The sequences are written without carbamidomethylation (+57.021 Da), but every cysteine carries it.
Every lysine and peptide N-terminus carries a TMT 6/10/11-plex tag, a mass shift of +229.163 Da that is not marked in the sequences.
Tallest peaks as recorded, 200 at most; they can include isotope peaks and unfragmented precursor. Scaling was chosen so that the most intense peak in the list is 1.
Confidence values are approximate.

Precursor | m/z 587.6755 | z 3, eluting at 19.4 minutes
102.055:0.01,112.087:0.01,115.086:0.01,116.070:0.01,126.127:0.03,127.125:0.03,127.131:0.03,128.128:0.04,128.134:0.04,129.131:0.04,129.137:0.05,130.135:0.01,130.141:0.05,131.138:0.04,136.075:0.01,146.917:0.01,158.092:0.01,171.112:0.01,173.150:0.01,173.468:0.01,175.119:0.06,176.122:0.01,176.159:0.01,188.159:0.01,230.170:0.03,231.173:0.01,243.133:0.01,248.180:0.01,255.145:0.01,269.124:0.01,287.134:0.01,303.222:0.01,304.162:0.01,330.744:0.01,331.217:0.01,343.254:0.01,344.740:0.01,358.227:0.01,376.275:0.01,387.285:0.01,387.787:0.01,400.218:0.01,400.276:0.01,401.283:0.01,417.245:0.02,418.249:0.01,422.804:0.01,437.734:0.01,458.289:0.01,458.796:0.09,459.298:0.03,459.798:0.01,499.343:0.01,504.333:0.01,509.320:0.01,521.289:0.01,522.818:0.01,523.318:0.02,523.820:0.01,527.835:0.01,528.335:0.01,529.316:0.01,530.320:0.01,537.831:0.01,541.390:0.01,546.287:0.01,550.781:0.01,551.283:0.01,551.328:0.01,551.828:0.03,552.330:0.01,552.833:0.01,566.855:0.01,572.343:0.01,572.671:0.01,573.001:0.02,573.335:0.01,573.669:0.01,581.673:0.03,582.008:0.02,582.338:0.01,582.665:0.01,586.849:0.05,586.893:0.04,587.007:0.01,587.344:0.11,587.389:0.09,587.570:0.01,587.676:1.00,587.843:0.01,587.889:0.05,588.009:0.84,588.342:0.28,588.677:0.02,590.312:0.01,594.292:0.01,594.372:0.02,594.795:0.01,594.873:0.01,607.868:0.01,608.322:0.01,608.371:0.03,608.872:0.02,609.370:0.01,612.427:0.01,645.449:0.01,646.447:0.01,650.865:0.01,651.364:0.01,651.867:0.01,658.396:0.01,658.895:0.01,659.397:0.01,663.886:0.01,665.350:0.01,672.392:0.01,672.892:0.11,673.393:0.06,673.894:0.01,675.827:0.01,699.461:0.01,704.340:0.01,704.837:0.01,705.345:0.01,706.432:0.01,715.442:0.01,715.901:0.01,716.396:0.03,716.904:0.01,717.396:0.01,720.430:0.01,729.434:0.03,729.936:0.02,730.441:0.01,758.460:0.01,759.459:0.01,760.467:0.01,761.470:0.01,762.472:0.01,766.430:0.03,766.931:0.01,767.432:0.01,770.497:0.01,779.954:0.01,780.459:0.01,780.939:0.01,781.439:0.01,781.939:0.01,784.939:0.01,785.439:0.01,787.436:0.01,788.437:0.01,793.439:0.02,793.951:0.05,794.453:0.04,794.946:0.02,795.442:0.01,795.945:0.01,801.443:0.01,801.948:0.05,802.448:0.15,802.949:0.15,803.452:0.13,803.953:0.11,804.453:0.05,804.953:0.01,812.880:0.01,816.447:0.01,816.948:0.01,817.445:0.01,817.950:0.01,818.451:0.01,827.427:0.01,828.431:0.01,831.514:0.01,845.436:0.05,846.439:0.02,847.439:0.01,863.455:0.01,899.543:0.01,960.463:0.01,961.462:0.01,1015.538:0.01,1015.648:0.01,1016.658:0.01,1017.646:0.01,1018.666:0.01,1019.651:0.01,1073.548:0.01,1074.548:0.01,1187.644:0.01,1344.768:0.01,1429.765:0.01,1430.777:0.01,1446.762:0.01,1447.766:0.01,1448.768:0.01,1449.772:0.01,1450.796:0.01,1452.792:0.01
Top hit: TKLDEGLELER
Confidence: 0.99
Chemical formula: C71[13C]8H135N17[15N]2O25; From protein: glutamate-5-semialdehyde dehydrogenase (CTHT_0051500, G0SDE5); Protein positions: 108-118; Organism: Chaetomium thermophilum; Measured neutral mass: 1760.005 Da
Peak identities: prec^3+ 587.676, prec^3+ iso1 588.009, prec^3+ iso2 588.342, b8^2+ 672.892, b4^2+ 458.796, b8^2+ iso1 673.393, y1 175.119, y7 845.436, b10^2+ 793.951, tag reporter 129.137, tag reporter 130.141, tag reporter 131.138, tag reporter 128.128, tag reporter 128.134, tag reporter 129.131, b10^2+ iso1 794.453, b7^2+ 608.371, tag reporter 127.131, b9^2+ 729.434, b4^2+ iso1 459.298, tag ion 230.170, tag reporter 126.127, b6^2+ 551.828, y6 716.396, tag reporter 127.125, prec-H2O^3+ 581.673, y3 417.245, y7 iso1 846.439, prec-H2O^3+ iso1 582.008, b9^2+ iso1 729.936, b5^2+ 523.318, b7^2+ iso1 608.872, prec^3+ iso3 588.677, y10^2+ 715.901, b8^2+ iso2 673.894, b6^2+ iso1 552.330, y8 960.463, b5^2+ iso1 523.820, b3^2+ 401.283, y9 1073.548, y1-NH3 158.092, b2^2+ 344.740, y6 iso1 717.396, prec-H2O^3+ iso2 582.338, b1 331.217, internal-LE 243.133, y4 546.287, y2-NH3 287.134, immonium R-NH3 112.087, b9^2+ iso2 730.441, y8 iso1 961.462, y7-H2O 827.427, tag reporter 130.135, y3-NH3 400.218, y9 iso1 1074.548, b4^2+ iso2 459.798, b7^2+ iso2 609.370, y7 iso2 847.439, y7-H2O iso1 828.431, tag ion iso1 231.173, y2 304.162, a1 303.222, y3 iso1 418.249, y1 iso1 176.122, immonium E 102.055, b6^2+ iso2 552.833, b8-H2O^2+ 663.886, internal-GL 171.112, b8 1344.768, b9-H2O^2+ 720.430
Likely co-fragmented peptide: LVVASAEPTCQK/3 at m/z 587.67, with y1 376.275, y2 504.333, b3 541.390, b4 612.427, b5 699.461, b6 770.497, b7 899.543

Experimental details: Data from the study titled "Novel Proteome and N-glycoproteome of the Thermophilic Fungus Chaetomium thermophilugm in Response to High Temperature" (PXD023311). The sample originates from Thermochaetoides thermophila. Recorded for this sample: strain: CGMCC 3.17990; material: mycelium; medium: CCM medium; time: 3 days growth; temperature: 30, 50 and 55 °C mixed in one TMT set; fraction: 8. Peptides were generated by digestion with trypsin. These are HCD spectra acquired on Q Exactive Plus.